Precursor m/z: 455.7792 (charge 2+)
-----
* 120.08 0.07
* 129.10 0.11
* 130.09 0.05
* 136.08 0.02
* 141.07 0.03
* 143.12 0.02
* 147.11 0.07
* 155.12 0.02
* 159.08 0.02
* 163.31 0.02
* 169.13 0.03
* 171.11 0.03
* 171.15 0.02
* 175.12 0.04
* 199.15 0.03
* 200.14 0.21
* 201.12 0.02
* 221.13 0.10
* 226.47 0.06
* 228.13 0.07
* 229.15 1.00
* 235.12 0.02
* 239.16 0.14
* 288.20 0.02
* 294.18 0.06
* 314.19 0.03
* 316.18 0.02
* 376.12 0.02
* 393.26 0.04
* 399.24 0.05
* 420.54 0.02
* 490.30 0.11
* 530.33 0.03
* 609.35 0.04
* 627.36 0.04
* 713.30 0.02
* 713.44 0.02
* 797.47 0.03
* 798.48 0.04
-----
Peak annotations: 147.11 y1 | 294.18 y2 | 490.30 y4 | 627.36 y5 | 314.19 y5++ | 797.47 y7 | 399.24 y7++ | 171.11 b2 | 129.10 y1-H2O | 130.09 y1-NH3 | 143.12 a2 | 120.08 immonium F
Interpretation: LGIHPVFK
Conf.: 99%
Runners-up: n/a
Modifications: none
Formula: C45H71N11O9
Precursor mass error: +0.2 ppm
Intensity explained: 24%
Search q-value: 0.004

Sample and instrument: Conditions of this sample: organism: Mycobacterium smegmatis; material: cell lysate immunoprecipitate; treatment: anti-FLAG pull-down; time: 12 h growth. The proteins were cleaved with trypsin. Instrument and fragmentation method: orbitrap, HCD.